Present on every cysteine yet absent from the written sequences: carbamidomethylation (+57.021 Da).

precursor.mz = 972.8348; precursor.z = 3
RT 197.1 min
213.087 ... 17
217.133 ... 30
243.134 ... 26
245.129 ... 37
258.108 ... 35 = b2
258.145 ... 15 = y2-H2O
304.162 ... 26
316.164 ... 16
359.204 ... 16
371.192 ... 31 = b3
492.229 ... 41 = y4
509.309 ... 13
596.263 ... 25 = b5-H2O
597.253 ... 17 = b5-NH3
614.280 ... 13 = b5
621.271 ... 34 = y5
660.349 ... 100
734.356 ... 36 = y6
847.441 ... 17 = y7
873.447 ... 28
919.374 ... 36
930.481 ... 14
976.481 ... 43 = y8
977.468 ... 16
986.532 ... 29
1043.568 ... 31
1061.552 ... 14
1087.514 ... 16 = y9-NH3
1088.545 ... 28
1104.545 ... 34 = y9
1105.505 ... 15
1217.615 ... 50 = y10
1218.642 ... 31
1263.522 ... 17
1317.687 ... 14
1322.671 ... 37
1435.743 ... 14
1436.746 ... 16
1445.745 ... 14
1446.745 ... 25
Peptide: QELNEPPKQSTSFLVLQEILESEEK via the M+1 peak
Assignment confidence: 90%
Mods: none
Elemental formula: C128H207N31O46
Theoretical neutral mass: 2914.4811 Da
Cleavages seen: 10 of 24
Taxon: Homo sapiens
Neutral mass: 2915.483 Da (M+1 peak)
Order taken from the database: Q1-E2, N4-E5, P6-V15, S22-K25

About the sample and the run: The sample was taken from Homo sapiens. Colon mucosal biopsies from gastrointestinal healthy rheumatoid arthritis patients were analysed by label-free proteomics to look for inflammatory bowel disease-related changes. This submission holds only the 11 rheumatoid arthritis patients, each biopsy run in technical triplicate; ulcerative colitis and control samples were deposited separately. Biopsies homogenized in sodium deoxycholate buffer, filter-aided trypsin digestion, ethyl acetate phase inversion cleanup; nanoLC on 50 cm C18 column, 225 min gradient, Q Exactive Plus positive mode DDA top12; technical triplicates. Recorded for this sample: material: colon mucosa biopsy; clinical group: rheumatoid arthritis, gastrointestinal healthy; method: label-free LC-MS/MS, Q Exactive Plus, positive DDA. Enzyme used for proteolysis: trypsin. Tandem mass spectra were obtained by HCD.